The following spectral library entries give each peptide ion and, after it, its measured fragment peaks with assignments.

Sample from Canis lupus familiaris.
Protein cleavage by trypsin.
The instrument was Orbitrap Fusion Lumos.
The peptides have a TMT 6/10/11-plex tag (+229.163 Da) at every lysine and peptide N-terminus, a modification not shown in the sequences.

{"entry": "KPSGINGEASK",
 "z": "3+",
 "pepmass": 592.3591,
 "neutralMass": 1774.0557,
 "peakList": [[147.961,6],[147.969,18],[147.980,16],[147.989,7],[173.150,12],[175.119,7],[197.844,5],[222.156,6],[230.170,100,"cleaved tag"],[242.115,6,"int. PSG"],[248.181,14],[279.718,5],[280.220,29],[292.314,5],[294.218,29,"b(1)++"],[301.115,7,"int. NGE"],[309.189,7],[313.244,8],[376.276,35,"y(1)"],[400.773,13],[414.772,55,"b(4)++"],[430.301,10],[432.312,16],[444.268,5],[459.063,5],[463.309,42,"y(2)"],[471.314,15,"b(5)++"],[476.151,5],[479.826,6],[514.840,11],[534.346,63,"y(3)"],[536.997,6],[559.433,13,"a(1)"],[586.355,22,"precursor-H2O+++"],[587.429,48,"b(1)"],[594.827,7,"y(10)++"],[612.855,7,"b(8)-NH3++"],[648.374,6,"b(9)-NH3++"],[656.887,18,"b(9)++"],[663.392,13,"y(4)"],[720.411,29,"y(5)"],[800.965,14],[808.976,13],[817.433,9,"y(6)-NH3"],[828.539,12,"b(4)"],[834.455,42,"y(6)"],[845.420,12],[913.625,88,"a(5)"],[941.623,10,"b(5)"],[1004.567,8,"y(8)"],[1034.524,9],[1055.664,36,"b(6)"],[1112.688,20,"b(7)"],[1188.647,62,"y(10)"],[1213.731,22,"a(8)"],[1241.728,55,"b(8)"],[1363.074,7],[1448.794,7],[1464.834,13],[1466.836,16],[1545.905,16],[1617.945,40],[1758.043,61],[1770.303,6]]}
Confidence in the match: 99%

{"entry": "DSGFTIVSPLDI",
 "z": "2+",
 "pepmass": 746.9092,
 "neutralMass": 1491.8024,
 "peakList": [[103.204,1],[107.933,1],[111.171,1],[120.081,3,"immonium F"],[132.102,3,"y(1)"],[141.913,2],[143.147,2],[151.186,2],[157.097,6,"int. SP-CO"],[168.721,2],[178.286,3],[180.107,2],[183.148,43,"int. PL-CO"],[185.092,12,"int. SP"],[197.753,2],[201.123,7],[211.144,24,"int. PL"],[222.665,2],[229.118,6,"y(2)-H2O"],[230.170,11,"cleaved tag"],[235.504,2],[240.135,3],[247.129,10,"y(2)"],[248.096,2],[280.165,3,"int. SPL-H2O"],[298.176,6,"int. SPL"],[326.171,32,"int. PLD"],[332.628,2],[344.181,3],[345.197,9,"b(1)"],[360.181,8],[360.213,3,"y(3)"],[369.187,3],[376.277,4],[402.727,2],[404.232,4,"a(2)"],[413.203,20,"int. SPLD"],[416.725,5],[432.229,5,"b(2)"],[457.266,21,"y(4)"],[489.250,12,"b(3)"],[544.298,6,"y(5)"],[607.318,2],[608.325,11,"a(4)"],[636.320,29,"b(4)"],[693.342,14],[709.373,15,"a(5)"],[719.357,40,"b(5)-H2O"],[737.368,100,"b(5)"],[806.424,5],[822.457,18,"a(6)"],[832.442,24,"b(6)-H2O"],[850.452,69,"b(6)"],[921.524,6,"a(7)"],[949.519,36,"b(7)"],[1008.556,5,"a(8)"],[1018.543,20,"b(8)-H2O"],[1036.552,17,"b(8)"]]}
Confidence in the match: 99%

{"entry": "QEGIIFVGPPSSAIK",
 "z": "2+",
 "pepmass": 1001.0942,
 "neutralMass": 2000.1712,
 "peakList": [[104.249,7],[112.315,8],[112.354,10],[118.728,7],[120.875,9],[122.356,8],[134.819,8],[169.856,10],[185.571,9],[198.347,9],[216.482,10],[221.758,11],[230.170,96,"cleaved tag"],[282.146,11,"int. PPS"],[304.315,12],[309.150,11],[330.234,14,"a(1)"],[358.229,41,"b(1)"],[376.276,75,"y(1)"],[392.084,11],[432.132,13],[487.271,39,"b(2)"],[487.314,11],[489.362,24,"y(2)"],[544.293,69,"b(3)"],[560.397,16,"y(3)"],[623.702,12],[629.383,62,"a(4)"],[657.378,91,"b(4)"],[702.097,14],[770.461,100,"b(5)"],[798.987,14],[831.516,31,"y(6)"],[889.536,14,"a(6)"],[917.532,62,"b(6)"],[928.569,60,"y(7)"],[985.587,65,"y(8)"],[1016.594,19,"b(7)"],[1073.621,18,"b(8)"],[1085.652,15],[1232.729,26]]}
Confidence in the match: 99%